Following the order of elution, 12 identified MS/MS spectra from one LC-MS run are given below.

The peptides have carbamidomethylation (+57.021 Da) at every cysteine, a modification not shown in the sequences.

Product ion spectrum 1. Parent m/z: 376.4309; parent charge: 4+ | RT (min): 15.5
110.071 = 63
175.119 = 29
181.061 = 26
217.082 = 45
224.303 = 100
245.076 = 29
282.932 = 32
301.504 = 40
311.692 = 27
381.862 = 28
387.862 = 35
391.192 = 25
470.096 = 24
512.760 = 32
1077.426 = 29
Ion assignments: 175.119 is y(1) +R; 311.692 is y(4)++ +KYR; 512.760 is y(8)++; 387.862 is y(9)+++ +H; 245.076 is b(2) +DE; 217.082 is a(2); 110.071 is immonium H
First choice: DEPHSDAEKYRR
Conf.: 0.90
Modifications: none

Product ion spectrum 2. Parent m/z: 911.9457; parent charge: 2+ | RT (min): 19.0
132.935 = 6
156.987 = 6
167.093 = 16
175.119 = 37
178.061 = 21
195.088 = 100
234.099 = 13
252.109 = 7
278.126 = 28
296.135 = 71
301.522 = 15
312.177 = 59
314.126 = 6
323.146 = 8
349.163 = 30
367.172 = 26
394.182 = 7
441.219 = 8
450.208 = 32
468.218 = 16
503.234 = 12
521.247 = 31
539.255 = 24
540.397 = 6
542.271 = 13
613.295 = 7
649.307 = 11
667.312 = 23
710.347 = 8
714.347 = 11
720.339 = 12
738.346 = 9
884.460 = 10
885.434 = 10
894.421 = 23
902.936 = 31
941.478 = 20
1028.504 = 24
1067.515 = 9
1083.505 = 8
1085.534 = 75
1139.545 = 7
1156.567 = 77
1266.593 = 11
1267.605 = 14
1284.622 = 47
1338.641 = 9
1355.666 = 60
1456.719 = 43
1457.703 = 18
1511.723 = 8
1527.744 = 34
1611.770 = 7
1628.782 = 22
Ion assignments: 175.119 is y(1) +R; 312.177 is y(2) +H; 441.219 is y(3) +E; 542.271 is y(4) +T; 613.295 is y(5) +A; 714.347 is y(6) +T; 884.460 is y(8) +GL; 941.478 is y(9) +G; 1028.504 is y(10) +S; 1085.534 is y(11) +G; 1156.567 is y(12) +A; 1284.622 is y(13) +Q; 1355.666 is y(14) +A; 1456.719 is y(15) +T; 1527.744 is y(16) +A; 1628.782 is y(17) +T; 195.088 is b(2) +GH; 296.135 is b(3) +T; 367.172 is b(4) +A; 468.218 is b(5) +T; 539.255 is b(6) +A; 667.312 is b(7) +Q; 738.346 is b(8) +A; 1511.723 is b(17); 1067.515 is y(11)-H2O; 1139.545 is y(12)-NH3; 1267.605 is y(13)-NH3; 1338.641 is y(14)-NH3; 1611.770 is y(17)-NH3; 278.126 is b(3)-H2O; 349.163 is b(4)-H2O; 450.208 is b(5)-H2O; 521.247 is b(6)-H2O; 649.307 is b(7)-H2O; 720.339 is b(8)-H2O; 167.093 is a(2); 902.936 is precursor-H2O++
First choice: GHTATAQAGSGGLTATEHR
Conf.: 0.99
Modifications: none

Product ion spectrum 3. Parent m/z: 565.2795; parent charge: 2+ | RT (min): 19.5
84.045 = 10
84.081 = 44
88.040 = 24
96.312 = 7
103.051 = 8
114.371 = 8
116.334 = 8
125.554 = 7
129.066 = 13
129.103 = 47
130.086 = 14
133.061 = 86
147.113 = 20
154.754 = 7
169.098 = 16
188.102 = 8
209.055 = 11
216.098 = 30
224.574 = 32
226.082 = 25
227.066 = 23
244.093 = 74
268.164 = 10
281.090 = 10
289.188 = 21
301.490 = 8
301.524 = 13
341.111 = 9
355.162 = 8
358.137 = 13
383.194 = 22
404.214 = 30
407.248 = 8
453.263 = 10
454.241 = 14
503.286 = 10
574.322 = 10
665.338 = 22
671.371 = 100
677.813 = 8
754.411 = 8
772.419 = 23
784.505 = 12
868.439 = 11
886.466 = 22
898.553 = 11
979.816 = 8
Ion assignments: 147.113 is y(1) +K; 289.188 is y(3) +AA; 404.214 is y(4) +D; 503.286 is y(5) +V; 574.322 is y(6) +A; 671.371 is y(7) +P; 772.419 is y(8) +T; 886.466 is y(9) +N; 244.093 is b(2) +DQ; 358.137 is b(3) +N; 129.103 is y(1)-H2O; 130.086 is y(1)-NH3; 754.411 is y(8)-H2O; 226.082 is b(2)-H2O; 227.066 is b(2)-NH3; 341.111 is b(3)-NH3; 88.040 is a(1); 216.098 is a(2); 169.098 is int PA; 268.164 is int PAV; 383.194 is int PAVD; 84.045 is immonium Q-NH3; 84.081 is immonium K-NH3
First choice: DQNTPAVDAAK
Conf.: 0.99
Modifications: none

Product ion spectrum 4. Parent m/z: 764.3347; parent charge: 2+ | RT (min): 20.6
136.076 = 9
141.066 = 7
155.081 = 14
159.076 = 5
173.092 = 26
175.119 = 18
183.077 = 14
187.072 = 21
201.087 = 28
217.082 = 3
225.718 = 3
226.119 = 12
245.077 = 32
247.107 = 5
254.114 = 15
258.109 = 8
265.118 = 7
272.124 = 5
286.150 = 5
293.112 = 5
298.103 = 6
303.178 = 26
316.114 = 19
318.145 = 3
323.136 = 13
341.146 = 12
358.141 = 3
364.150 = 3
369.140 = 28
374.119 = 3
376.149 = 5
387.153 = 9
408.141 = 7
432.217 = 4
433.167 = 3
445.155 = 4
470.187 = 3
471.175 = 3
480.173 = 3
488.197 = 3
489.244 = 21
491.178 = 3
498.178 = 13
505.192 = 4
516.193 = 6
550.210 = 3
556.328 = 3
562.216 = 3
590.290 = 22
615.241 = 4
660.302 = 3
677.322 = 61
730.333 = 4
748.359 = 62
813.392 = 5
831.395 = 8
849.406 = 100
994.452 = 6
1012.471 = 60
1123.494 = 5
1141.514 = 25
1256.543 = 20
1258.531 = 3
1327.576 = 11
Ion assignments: 175.119 is y(1) +R; 303.178 is y(2) +Q; 432.217 is y(3) +E; 489.244 is y(4) +G; 590.290 is y(5) +T; 677.322 is y(6) +S; 748.359 is y(7) +A; 849.406 is y(8) +T; 1012.471 is y(9) +Y; 1141.514 is y(10) +E; 1256.543 is y(11) +D; 1327.576 is y(12) +A; 201.087 is b(2) +EA; 272.124 is b(3) +A; 387.153 is b(4) +D; 516.193 is b(5) +E; 286.150 is y(2)-NH3; 660.302 is y(6)-NH3; 831.395 is y(8)-H2O; 994.452 is y(9)-H2O; 1123.494 is y(10)-H2O; 183.077 is b(2)-H2O; 254.114 is b(3)-H2O; 369.140 is b(4)-H2O; 498.178 is b(5)-H2O; 173.092 is a(2); 488.197 is a(5); 141.066 is int AS-H2O; 159.076 is int AS; 187.072 is int AD; 217.082 is int DE-CO; 245.077 is int DE; 247.107 is int YT-H2O; 258.109 is int EQ; 265.118 is int YT; 293.112 is int EY; 298.103 is int ADE-H2O; 316.114 is int ADE; 408.141 is int DEY; 136.076 is immonium Y
First choice: EAADEYTASTGEQR
Conf.: 0.99
Modifications: none

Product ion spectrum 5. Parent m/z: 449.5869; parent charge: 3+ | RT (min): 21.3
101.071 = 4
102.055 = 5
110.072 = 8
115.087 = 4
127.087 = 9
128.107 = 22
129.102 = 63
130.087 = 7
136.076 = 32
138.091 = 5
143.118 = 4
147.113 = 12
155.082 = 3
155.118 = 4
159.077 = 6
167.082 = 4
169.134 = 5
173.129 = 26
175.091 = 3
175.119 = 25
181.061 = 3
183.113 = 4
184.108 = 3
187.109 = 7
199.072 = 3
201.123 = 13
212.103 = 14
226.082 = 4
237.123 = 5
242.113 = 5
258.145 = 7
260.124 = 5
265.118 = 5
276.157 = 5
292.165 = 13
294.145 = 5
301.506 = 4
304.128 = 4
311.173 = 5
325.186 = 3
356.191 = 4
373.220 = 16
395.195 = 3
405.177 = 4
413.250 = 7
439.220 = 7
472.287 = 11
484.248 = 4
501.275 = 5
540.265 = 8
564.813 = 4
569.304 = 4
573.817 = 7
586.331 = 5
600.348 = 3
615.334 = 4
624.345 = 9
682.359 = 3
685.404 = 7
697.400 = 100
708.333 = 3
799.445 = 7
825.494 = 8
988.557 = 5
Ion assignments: 175.119 is y(1) +R; 373.220 is y(3) +PT; 501.275 is y(4) +Q; 600.348 is y(5) +V; 697.400 is y(6) +P; 825.494 is y(7) +K; 413.250 is y(7)++; 988.557 is y(8) +Y; 573.817 is y(10)++ +GT; 624.345 is y(11)++ +T; 201.123 is b(2) +VT; 258.145 is b(3) +G; 356.191 is y(3)-NH3; 484.248 is y(4)-NH3; 292.165 is y(5)-NH3++; 564.813 is y(10)-H2O++; 615.334 is y(11)-H2O++; 183.113 is b(2)-H2O; 173.129 is a(2); 159.077 is int TG; 237.123 is int TY-CO; 242.113 is int TGT-H2O; 260.124 is int TGT; 265.118 is int TY; 325.186 is int PVQ; 101.071 is immonium Q; 136.076 is immonium Y
First choice: VTGTYKPVQPTR
Conf.: 0.99
Modifications: none

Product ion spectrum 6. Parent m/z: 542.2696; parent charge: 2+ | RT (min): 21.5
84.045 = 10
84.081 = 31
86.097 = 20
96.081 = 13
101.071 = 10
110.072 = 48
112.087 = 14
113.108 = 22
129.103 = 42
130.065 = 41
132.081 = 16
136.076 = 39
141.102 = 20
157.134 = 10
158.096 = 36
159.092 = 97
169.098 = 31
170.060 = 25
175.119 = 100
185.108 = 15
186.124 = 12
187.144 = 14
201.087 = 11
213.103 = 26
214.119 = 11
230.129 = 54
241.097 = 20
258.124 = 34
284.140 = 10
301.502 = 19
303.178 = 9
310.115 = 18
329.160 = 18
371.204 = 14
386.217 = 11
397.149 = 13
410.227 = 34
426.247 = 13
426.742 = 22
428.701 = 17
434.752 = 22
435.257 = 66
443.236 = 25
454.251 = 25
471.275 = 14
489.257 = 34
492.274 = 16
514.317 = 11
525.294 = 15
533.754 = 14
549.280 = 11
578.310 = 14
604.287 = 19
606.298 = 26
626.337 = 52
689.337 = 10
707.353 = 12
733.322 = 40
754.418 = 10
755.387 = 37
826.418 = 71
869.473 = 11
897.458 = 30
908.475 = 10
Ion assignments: 175.119 is y(1) +R; 454.251 is y(4) +AAH; 525.294 is y(5) +A; 626.337 is y(6) +T; 755.387 is y(7) +E; 826.418 is y(8) +A; 897.458 is y(9) +A; 258.124 is b(2) +WA; 329.160 is b(3) +A; 230.129 is a(2); 533.754 is precursor-NH3++; 214.119 is int AAA; 84.045 is immonium E-H2O; 110.072 is immonium H; 112.087 is immonium R-NH3; 159.092 is immonium W
First choice: WAAETAAAHR
Conf.: 0.99
Modifications: none

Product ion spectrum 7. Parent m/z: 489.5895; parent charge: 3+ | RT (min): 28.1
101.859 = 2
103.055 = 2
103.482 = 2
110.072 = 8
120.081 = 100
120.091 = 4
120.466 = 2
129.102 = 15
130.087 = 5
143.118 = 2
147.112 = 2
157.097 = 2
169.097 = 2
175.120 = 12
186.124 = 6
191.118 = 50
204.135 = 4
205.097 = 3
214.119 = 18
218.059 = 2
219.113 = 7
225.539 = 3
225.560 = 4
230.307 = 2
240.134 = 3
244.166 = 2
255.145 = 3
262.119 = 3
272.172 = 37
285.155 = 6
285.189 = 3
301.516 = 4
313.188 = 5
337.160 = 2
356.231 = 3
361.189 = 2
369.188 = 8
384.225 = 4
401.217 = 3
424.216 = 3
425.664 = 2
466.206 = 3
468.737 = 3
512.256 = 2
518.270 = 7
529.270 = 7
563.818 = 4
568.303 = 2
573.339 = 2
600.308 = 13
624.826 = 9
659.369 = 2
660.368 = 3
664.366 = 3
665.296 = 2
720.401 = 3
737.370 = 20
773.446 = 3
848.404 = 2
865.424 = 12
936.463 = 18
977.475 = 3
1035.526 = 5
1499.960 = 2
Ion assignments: 175.120 is y(1) +R; 272.172 is y(2) +P; 401.217 is y(3) +E; 529.270 is y(4) +Q; 600.308 is y(5) +A; 737.370 is y(6) +H; 369.188 is y(6)++; 865.424 is y(7) +Q; 936.463 is y(8) +A; 468.737 is y(8)++; 1035.526 is y(9) +V; 518.270 is y(9)++; 624.826 is y(12)++ +GGV; 219.113 is b(2) +AF; 255.145 is y(2)-NH3; 848.404 is y(7)-NH3; 424.216 is y(7)-H2O++; 191.118 is a(2); 129.102 is int GV-CO; 157.097 is int GV; 205.097 is int FG; 214.119 is int GGV; 262.119 is int FGG; 313.188 is int GGVV; 337.160 is int AQH; 361.189 is int FGGV; 466.206 is int HAQE; 110.072 is immonium H; 120.081 is immonium F
First choice: AFGGVVAQHAQEPR
Conf.: 0.99
Modifications: none

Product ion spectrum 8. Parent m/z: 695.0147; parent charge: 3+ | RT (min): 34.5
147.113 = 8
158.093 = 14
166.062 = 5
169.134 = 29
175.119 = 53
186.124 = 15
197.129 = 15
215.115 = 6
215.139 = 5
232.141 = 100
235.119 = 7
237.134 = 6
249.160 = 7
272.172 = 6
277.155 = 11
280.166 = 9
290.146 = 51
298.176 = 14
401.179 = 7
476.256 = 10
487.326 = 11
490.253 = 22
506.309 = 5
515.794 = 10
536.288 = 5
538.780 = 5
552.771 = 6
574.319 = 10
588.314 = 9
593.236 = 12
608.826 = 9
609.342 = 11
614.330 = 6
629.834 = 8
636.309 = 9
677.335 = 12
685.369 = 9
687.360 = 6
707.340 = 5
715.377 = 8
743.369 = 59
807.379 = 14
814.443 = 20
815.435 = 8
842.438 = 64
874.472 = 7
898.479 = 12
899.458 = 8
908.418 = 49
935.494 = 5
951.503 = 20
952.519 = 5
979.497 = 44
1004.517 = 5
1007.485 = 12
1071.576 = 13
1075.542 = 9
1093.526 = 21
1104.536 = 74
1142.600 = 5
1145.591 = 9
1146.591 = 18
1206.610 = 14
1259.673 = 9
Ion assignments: 175.119 is y(1) +R; 290.146 is y(2) +D; 593.236 is y(5) +GMD; 908.418 is y(8) +TLT; 1007.485 is y(9) +V; 1104.536 is y(10) +P; 552.771 is y(10)++; 614.330 is b(6); 743.369 is b(7) +E; 842.438 is b(8) +V; 979.497 is b(9) +H; 490.253 is b(9)++; 538.780 is b(10)++ +P; 588.314 is b(11)++ +V; 158.093 is y(1)-NH3; 629.834 is b(12)-H2O++; 715.377 is a(7); 814.443 is a(8); 951.503 is a(9); 169.134 is int PV-CO; 197.129 is int PV; 215.139 is int TL; 235.119 is int HP; 237.134 is int VH; 280.166 is int PVT-H2O; 298.176 is int PVT
First choice: LRESGAEVHPVTLTGMDDR
Conf.: 0.99
Modifications: none

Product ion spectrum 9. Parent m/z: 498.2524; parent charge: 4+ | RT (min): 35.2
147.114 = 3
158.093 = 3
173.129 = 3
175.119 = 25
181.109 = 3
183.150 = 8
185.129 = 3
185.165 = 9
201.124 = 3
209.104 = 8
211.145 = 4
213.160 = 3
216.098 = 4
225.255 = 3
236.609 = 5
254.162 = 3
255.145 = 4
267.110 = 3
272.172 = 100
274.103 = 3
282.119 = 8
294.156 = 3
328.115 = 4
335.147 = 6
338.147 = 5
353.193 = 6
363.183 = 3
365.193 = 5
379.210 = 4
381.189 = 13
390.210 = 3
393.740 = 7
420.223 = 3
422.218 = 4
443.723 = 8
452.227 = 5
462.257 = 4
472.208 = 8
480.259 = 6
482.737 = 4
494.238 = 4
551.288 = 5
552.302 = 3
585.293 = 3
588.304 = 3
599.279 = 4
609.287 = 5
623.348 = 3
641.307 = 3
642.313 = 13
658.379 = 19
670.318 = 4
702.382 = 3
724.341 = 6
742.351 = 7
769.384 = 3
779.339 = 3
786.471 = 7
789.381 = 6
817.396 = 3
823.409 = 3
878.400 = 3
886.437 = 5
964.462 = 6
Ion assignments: 175.119 is y(1) +R; 272.172 is y(2) +P; 599.279 is y(5) +PDD; 670.318 is y(6) +A; 769.384 is y(7) +V; 365.193 is b(4); 494.238 is b(5) +E; 641.307 is b(6) +F; 742.351 is b(7) +T; 158.093 is y(1)-NH3; 254.162 is y(2)-H2O; 255.145 is y(2)-NH3; 724.341 is b(7)-H2O; 823.409 is b(8)-H2O; 282.119 is int SGH; 294.156 is int GHV; 328.115 is int PDD; 338.147 is int AHE; 381.189 is int VSGH
First choice: GVAHEFTVVSGHVAPDDPR
Conf.: 0.99
Modifications: none
Further peaks fit a co-eluting peptide: TEHAGLPFGIHCR, 3+, precursor 498.91. Ions: 472.208 is y(3); 585.293 is y(4); 642.313 is y(5); 789.381 is y(6); 886.437 is y(7)

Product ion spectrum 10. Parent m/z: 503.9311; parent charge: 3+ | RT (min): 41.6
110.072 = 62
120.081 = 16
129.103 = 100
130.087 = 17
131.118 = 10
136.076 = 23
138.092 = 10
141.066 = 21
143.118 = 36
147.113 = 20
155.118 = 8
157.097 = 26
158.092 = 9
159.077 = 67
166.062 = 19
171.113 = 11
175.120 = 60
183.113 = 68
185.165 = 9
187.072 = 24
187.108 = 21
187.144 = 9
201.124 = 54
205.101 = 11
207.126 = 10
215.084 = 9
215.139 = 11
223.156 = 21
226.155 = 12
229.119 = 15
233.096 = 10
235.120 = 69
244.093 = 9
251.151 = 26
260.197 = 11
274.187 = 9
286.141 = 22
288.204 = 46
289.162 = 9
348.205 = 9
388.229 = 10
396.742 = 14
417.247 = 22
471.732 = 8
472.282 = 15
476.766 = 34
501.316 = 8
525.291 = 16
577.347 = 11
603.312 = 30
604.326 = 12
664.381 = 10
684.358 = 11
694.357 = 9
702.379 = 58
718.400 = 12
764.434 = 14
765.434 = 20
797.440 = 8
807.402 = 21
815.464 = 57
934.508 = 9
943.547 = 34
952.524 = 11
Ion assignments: 175.120 is y(1) +R; 288.204 is y(2) +I; 417.247 is y(3) +E; 603.312 is y(5) +AD; 702.379 is y(6) +V; 815.464 is y(7) +L; 952.524 is y(8) +H; 476.766 is y(8)++; 525.291 is y(9)++ +P; 229.119 is b(2) +EV; 158.092 is y(1)-NH3; 934.508 is y(8)-H2O; 201.124 is a(2); 286.141 is int VAD; 348.205 is int PHL; 110.072 is immonium H
First choice: EVMTPHLVADEIR
Conf.: 0.99
Modifications: none

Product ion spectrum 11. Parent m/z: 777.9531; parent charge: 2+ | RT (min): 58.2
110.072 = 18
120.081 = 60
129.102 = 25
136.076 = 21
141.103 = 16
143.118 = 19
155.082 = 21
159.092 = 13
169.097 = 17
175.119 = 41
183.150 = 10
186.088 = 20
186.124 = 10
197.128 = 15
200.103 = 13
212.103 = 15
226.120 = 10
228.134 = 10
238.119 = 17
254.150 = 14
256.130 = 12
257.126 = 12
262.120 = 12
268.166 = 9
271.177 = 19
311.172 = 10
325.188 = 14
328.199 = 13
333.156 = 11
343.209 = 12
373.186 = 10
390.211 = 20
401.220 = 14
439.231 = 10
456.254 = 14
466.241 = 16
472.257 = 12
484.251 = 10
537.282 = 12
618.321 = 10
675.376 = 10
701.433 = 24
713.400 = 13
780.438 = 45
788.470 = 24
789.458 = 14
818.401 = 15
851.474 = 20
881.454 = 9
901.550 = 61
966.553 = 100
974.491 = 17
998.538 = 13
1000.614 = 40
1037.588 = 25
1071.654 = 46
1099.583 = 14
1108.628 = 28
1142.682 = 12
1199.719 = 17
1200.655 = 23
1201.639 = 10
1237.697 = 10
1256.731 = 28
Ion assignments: 175.119 is y(1) +R; 701.433 is y(7); 788.470 is y(8) +S; 901.550 is y(9) +L; 1000.614 is y(10) +V; 1071.654 is y(11) +A; 1142.682 is y(12) +A; 1199.719 is y(13) +G; 1256.731 is y(14) +G; 186.088 is b(3) +AGG; 484.251 is b(7); 466.241 is b(7)-H2O; 537.282 is b(8)-H2O; 200.103 is int GAA; 228.134 is int GGL; 257.126 is int GGAA
First choice: AGGLGGAAVLSGALLTAR
Conf.: 0.99
Modifications: none

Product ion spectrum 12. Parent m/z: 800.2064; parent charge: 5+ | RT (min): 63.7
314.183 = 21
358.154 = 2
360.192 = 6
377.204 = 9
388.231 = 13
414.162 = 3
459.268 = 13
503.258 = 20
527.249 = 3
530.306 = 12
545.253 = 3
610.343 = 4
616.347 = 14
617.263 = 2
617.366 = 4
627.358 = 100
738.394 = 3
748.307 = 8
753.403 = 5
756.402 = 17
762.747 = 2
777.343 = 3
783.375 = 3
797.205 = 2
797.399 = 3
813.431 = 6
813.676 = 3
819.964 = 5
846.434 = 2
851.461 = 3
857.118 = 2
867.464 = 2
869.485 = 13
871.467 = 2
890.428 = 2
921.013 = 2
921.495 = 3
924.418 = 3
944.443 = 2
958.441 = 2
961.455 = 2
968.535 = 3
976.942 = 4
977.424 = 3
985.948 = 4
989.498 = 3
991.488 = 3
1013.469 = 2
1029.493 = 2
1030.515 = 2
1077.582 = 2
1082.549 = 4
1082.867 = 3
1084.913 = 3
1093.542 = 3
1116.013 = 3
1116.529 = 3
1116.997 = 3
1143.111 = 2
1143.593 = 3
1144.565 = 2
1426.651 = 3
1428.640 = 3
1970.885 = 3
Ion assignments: 503.258 is y(5); 616.347 is y(6) +L; 753.403 is y(7) +H; 377.204 is y(7)++; 819.964 is y(15)++; 921.013 is y(17)++ +TT; 1077.582 is y(20)++ +AEL; 1143.111 is y(21)++ +M; 857.118 is y(23)+++ +HF; 617.263 is b(6); 748.307 is b(7) +M; 944.443 is b(9) +PV; 1428.640 is b(14); 783.375 is b(15)++ +H; 968.535 is y(18)-H2O++; 1013.469 is b(19)-H2O++
First choice: AGSYTHMPVAEGVQHFMAELTTPHRVPSLVHLGAAER
Conf.: 0.90
Modifications: none

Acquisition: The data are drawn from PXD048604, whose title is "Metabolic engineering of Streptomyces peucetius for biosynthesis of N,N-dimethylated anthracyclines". The origin of the sample is Streptomyces peucetius subsp. caesius. For digestion, trypsin was used. Recorded with HCD fragmentation (instrument: Q Exactive HF).